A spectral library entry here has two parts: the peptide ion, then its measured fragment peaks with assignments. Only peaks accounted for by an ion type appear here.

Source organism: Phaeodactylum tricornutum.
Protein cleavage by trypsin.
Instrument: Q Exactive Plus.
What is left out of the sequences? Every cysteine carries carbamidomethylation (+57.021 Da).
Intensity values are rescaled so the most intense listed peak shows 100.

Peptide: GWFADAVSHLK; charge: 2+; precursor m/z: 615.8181
  86.10 ... 34 [imm(L/I)]
  110.07 ... 9 [imm(H)]
  120.08 ... 57 [imm(F)]
  129.10 ... 9 [y1-H2O]
  147.11 ... 6 [y1]
  159.09 ... 8 [imm(W)]
  191.12 ... 11 [int(FA-CO)]
  216.11 ... 56 [a2]
  219.11 ... 8 [int(FA)]
  225.10 ... 6 [int(SH)]
  244.11 ... 100 [b2]
  251.15 ... 6 [int(HL)]
  260.20 ... 6 [y2]
  334.14 ... 8 [int(FAD)]
  338.18 ... 6 [int(SHL)]
  391.17 ... 12 [b3]
  397.25 ... 12 [y3]
  484.29 ... 21 [y4]
  583.35 ... 9 [y5]
  654.39 ... 16 [y6]
  769.42 ... 29 [y7]
  840.45 ... 37 [y8]
  987.52 ... 32 [y9]
ID confidence: 0.99